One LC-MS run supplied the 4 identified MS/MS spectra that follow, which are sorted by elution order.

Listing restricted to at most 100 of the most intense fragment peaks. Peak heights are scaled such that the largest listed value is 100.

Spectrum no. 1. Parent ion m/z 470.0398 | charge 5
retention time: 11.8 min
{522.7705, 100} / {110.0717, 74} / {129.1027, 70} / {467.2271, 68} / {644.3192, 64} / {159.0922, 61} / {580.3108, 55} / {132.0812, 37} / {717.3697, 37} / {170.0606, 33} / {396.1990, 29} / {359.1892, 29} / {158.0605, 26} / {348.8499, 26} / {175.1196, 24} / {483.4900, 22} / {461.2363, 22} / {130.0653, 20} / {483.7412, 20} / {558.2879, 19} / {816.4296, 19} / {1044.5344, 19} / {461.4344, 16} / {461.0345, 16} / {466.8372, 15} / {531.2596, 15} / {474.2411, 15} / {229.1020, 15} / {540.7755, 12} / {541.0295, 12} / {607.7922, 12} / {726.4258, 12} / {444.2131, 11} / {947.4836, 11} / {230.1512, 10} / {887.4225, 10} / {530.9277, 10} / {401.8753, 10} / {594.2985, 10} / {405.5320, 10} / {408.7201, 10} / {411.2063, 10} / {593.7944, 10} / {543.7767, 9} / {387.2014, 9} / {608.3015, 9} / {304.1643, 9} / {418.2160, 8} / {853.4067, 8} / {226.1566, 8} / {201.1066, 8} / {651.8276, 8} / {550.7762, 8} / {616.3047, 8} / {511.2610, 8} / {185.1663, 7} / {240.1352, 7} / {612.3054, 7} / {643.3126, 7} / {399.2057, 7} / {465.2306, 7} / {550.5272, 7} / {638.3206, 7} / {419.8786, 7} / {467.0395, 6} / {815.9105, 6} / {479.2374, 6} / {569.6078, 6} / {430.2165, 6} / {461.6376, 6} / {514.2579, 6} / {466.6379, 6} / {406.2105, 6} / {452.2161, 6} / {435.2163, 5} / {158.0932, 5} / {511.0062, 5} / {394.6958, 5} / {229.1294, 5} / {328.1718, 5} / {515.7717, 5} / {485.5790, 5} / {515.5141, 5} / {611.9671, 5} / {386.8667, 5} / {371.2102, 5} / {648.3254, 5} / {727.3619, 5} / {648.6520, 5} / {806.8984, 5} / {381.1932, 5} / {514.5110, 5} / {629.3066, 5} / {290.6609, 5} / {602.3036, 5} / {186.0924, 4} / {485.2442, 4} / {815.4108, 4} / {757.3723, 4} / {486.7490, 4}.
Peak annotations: 175.1196 is y1, 304.1643 is y2, 467.2271 is y3, 580.3108 is y4, 290.6609 is y4++, 717.3697 is y5, 359.1892 is y5++, 816.4296 is y6, 408.7201 is y6++, 947.4836 is y7, 474.2411 is y7++, 1044.5344 is y8, 522.7705 is y8++, 348.8499 is y8+++, 558.2879 is y9++, 418.2160 is y10+++, 727.3619 is y12++, 485.2442 is y12+++, 530.9277 is y13+++, 853.4067 is y14++, 611.9671 is y15+++, 644.3192 is y16+++, 616.3047 is b10++, 411.2063 is b10+++, 651.8276 is b11++, 815.4108 is b14++, 158.0932 is y1-NH3, 514.2579 is y8-NH3++, 399.2057 is b3-NH3, 607.7922 is b10-NH3++, 643.3126 is b11-NH3++, 806.8984 is b14-NH3++, 466.6379 is precursor-NH3^5, 201.1066 is internal PM-CO, 226.1566 is internal KP, 229.1020 is internal PM, 230.1512 is internal TK, 328.1718 is internal PMV, 465.2306 is internal PMVH, 110.0717 is immonium H, 159.0922 is immonium W, 466.8372 is precursor-NH3^5 M+1, 467.0395 is precursor-NH3^5 M+2, 485.5790 is y12+++ M+1, 531.2596 is y13+++ M+1, 612.3054 is y15+++ M+1, 815.9105 is b14++ M+1
Best hit: WTKPKDHNSHAPMVHIYER
Conf.: 0.99
Source protein: YfbU family protein (DVU_0227, Q72FI6); Residues: 125-143

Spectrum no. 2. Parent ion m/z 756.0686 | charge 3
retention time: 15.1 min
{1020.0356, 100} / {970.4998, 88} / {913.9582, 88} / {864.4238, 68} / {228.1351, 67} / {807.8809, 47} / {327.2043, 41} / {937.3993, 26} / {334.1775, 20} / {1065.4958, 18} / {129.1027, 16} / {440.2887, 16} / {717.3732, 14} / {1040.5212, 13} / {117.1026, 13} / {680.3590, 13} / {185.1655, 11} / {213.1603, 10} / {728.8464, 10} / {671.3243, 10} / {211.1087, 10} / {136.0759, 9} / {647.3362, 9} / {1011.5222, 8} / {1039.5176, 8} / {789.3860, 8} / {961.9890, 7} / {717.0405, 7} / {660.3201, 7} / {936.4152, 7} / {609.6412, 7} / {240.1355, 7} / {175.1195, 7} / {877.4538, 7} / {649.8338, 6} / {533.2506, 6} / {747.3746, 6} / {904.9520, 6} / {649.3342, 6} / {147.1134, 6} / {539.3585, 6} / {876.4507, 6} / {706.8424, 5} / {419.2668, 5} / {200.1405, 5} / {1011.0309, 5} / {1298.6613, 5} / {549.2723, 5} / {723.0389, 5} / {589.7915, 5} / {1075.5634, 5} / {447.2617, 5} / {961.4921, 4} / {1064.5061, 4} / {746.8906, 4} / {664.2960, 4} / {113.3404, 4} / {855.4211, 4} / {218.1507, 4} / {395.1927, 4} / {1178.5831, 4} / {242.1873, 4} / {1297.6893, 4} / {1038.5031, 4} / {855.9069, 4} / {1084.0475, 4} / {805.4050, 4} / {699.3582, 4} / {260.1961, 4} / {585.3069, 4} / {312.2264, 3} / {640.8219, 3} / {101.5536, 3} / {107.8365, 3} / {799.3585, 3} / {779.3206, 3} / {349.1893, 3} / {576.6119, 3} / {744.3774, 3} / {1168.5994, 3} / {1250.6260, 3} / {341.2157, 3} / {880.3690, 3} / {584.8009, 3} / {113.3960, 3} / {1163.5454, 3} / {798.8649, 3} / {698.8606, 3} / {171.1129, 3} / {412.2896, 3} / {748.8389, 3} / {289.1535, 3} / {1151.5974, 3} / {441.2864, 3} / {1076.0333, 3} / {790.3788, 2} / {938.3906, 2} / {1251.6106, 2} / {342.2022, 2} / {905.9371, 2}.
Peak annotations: 175.1195 is y1, 789.3860 is y6, 660.3201 is y11++, 728.8464 is y12++, 807.8809 is y14++, 864.4238 is y15++, 913.9582 is y16++, 970.4998 is y17++, 647.3362 is y17+++, 1020.0356 is y18++, 680.3590 is y18+++, 228.1351 is b2, 327.2043 is b3, 440.2887 is b4, 539.3585 is b5, 748.8389 is y13-NH3++, 855.4211 is y15-H2O++, 855.9069 is y15-NH3++, 904.9520 is y16-H2O++, 961.4921 is y17-H2O++, 961.9890 is y17-NH3++, 1011.0309 is y18-H2O++, 1011.5222 is y18-NH3++, 211.1087 is b2-NH3, 200.1405 is a2, 185.1655 is internal VI-CO, 213.1603 is internal VI
Best hit: VQVIVLTGHGTEKDEEEARR
Conf.: 0.99
Source protein: Response regulator (DVU_2966, Q726Z0); Residues: 77-96
Apparently also in the isolation window: VAYIKGTNDAEMAK (2+, m/z 755.88): 147.1134 is y1, 171.1129 is b2, 218.1507 is y2, 334.1775 is b3, 349.1893 is y3, 447.2617 is b4, 549.2723 is y5, 664.2960 is y6, 936.4152 is y9, 1064.5061 is y10

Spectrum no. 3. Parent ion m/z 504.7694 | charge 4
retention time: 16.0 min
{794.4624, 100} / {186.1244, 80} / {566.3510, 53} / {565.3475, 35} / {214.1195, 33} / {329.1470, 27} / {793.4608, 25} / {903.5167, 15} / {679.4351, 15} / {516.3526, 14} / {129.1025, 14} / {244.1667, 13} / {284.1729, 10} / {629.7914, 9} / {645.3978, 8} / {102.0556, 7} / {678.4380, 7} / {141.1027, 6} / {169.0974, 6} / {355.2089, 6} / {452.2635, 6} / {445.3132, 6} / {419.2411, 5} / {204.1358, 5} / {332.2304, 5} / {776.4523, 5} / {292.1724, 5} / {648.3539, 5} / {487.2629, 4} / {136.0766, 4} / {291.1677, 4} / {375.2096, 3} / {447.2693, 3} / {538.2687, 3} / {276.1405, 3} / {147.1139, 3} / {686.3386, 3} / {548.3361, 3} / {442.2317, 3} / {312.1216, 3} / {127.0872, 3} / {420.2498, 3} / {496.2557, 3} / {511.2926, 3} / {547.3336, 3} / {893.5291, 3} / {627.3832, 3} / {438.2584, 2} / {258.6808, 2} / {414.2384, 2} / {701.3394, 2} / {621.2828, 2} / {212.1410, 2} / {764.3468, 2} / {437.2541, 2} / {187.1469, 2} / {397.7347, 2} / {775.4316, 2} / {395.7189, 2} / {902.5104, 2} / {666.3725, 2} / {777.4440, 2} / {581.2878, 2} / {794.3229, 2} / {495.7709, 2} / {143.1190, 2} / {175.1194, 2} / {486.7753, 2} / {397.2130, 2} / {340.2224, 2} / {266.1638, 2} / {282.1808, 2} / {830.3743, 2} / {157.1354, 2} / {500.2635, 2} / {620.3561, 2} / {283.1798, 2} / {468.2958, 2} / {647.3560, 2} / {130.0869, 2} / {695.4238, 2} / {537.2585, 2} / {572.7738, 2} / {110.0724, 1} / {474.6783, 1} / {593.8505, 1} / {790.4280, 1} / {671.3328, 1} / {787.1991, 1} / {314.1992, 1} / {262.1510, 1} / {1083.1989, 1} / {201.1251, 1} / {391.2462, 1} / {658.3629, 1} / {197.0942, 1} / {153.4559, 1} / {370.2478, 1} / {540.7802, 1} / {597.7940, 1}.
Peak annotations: 147.1139 is y1, 204.1358 is y2, 332.2304 is y3, 445.3132 is y4, 516.3526 is y5, 258.6808 is y5++, 645.3978 is y6, 593.8505 is y11++, 658.3629 is y12++, 276.1405 is b2, 375.2096 is b3, 538.2687 is b4, 701.3394 is b5, 830.3743 is b6, 537.2585 is b8++, 572.7738 is b9++, 629.7914 is b10++, 686.3386 is b11++, 129.1025 is y1-H2O, 130.0869 is y1-NH3, 186.1244 is y2-H2O, 627.3832 is y6-H2O, 314.1992 is y6-H2O++, 212.1410 is b2-CH4SO, 621.2828 is b10-NH3++, 500.2635 is precursor-H2O++++, 102.0556 is immonium E, 136.0766 is immonium Y
Best hit: M[+15.9949]KVYYEKDANLEALKGK
Conf.: 0.90
Source protein: Ketol-acid reductoisomerase (NADP(+)) (ilvC, Q72CA6); Residues: 1-17
Apparently also in the isolation window: NVDIPIAHK (2+, m/z 503.79): 214.1195 is b2, 284.1729 is y2, 329.1470 is b3, 355.2089 is y3, 442.2317 is b4, 468.2958 is y4, 565.3475 is y5, 678.4380 is y6, 793.4608 is y7

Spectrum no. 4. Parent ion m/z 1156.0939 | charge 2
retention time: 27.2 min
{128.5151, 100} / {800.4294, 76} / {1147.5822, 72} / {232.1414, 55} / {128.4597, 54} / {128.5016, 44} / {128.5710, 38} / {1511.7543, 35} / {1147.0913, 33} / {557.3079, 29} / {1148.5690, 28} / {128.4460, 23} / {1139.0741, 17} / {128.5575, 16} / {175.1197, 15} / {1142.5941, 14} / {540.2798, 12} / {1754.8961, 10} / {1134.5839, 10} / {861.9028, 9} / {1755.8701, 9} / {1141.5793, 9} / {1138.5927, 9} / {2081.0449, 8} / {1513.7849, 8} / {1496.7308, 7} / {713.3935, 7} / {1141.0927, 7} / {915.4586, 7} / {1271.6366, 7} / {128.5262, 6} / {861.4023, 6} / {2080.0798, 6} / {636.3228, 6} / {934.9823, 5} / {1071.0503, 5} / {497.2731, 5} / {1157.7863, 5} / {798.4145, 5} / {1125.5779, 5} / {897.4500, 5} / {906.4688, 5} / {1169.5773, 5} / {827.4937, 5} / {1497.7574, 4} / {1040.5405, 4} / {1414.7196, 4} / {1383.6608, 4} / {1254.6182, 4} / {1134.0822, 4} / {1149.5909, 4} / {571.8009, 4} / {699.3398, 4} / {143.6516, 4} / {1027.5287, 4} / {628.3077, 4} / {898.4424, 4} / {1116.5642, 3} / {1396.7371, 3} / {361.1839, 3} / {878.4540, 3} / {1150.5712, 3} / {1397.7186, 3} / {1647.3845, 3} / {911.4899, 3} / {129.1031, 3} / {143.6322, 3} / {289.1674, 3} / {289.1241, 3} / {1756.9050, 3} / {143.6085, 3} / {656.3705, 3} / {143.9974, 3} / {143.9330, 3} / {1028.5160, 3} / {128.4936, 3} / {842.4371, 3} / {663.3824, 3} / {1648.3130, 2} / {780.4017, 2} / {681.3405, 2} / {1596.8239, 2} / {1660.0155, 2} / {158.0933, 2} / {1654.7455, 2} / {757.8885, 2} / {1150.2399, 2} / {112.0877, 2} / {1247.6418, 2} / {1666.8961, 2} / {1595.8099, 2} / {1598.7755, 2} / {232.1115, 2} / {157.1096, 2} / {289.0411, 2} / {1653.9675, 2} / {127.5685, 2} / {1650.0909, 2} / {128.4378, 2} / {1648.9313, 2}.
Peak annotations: 175.1197 is y1, 232.1414 is y2, 361.1839 is y3, 557.3079 is y5, 656.3705 is y6, 713.3935 is y7, 800.4294 is y8, 915.4586 is y9, 1142.5941 is y11, 1271.6366 is y12, 636.3228 is y12++, 1513.7849 is y14, 842.4371 is y16++, 906.4688 is y18++, 934.9823 is y19++, 1027.5287 is y21++, 1071.0503 is y22++, 628.3077 is b8, 699.3398 is b9, 798.4145 is b10, 911.4899 is b11, 1040.5405 is b12, 1169.5773 is b13, 1396.7371 is b15, 1511.7543 is b16, 1598.7755 is b17, 1754.8961 is b19, 157.1096 is y1-H2O, 158.0933 is y1-NH3, 540.2798 is y5-NH3, 897.4500 is y9-H2O, 898.4424 is y9-NH3, 1125.5779 is y11-NH3, 1254.6182 is y12-NH3, 1383.6608 is y13-NH3, 1496.7308 is y14-NH3, 1595.8099 is y15-NH3, 681.3405 is b9-H2O, 780.4017 is b10-H2O, 1147.0913 is precursor-H2O++, 1147.5822 is precursor-NH3++, 112.0877 is immonium R-NH3, 1596.8239 is y15-NH3 M+1
Best hit: GLSGQGGAAVLEEARDSGVPVEGR
Conf.: 0.99
Source protein: Ribosomal protein S1, putative (DVU_1469, Q72C15); Residues: 98-121

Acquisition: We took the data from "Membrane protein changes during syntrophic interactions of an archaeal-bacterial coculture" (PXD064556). Species listed for the study: Nitratidesulfovibrio vulgaris str. Hildenborough and Methanococcus maripaludis S2. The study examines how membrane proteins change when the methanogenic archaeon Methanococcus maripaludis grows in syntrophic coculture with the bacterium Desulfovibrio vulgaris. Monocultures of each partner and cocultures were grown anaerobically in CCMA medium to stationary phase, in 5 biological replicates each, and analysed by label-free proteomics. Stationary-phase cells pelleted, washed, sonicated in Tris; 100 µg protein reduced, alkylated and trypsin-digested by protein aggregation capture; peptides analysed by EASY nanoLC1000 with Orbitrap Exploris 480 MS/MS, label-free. Sample conditions: material: whole cells; medium: CCMA medium, anaerobic, 37 °C; time: stationary phase. The digesting enzyme was trypsin. For these measurements the instrument was Orbitrap Exploris 480 and fragmentation was done by HCD.